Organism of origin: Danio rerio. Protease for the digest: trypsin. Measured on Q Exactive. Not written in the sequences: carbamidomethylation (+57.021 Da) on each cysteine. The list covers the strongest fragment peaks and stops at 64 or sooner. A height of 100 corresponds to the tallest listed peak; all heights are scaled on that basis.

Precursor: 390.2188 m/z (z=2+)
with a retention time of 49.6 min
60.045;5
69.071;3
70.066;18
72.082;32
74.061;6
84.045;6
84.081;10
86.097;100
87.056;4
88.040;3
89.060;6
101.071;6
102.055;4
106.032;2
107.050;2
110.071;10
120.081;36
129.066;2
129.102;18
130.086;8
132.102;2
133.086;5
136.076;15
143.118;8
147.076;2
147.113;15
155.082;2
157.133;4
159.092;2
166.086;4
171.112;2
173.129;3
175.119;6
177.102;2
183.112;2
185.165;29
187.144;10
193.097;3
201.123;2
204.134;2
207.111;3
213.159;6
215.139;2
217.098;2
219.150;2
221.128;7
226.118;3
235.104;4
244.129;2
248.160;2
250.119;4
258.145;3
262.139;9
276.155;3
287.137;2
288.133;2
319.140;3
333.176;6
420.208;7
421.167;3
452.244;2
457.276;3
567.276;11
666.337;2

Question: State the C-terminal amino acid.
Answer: K, that is, lysine.

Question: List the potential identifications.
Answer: IVFSADK
Assignment confidence: secure

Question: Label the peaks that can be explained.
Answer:
60.05 → immonium S
72.08 → immonium V
84.08 → immonium K-NH3
86.10 → immonium L/I
88.04 → immonium D
120.08 → immonium F
129.10 → y1-H2O
130.09 → y1-NH3
147.11 → y1
185.17 → a2
213.16 → b2
244.13 → y2-H2O
262.14 → y2
333.18 → y3
420.21 → y4
421.17 → internal FSAD
567.28 → y5

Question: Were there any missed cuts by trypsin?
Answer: Zero missed sites.

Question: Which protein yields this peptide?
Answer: Carcinoembryonic antigen-related cell adhesion molecule 5 (si:ch211-264f5.6, E9QJI4), residues 367 to 373.

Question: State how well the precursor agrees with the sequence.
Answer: Error in ppm: +0.7 (calculated m/z 390.2185).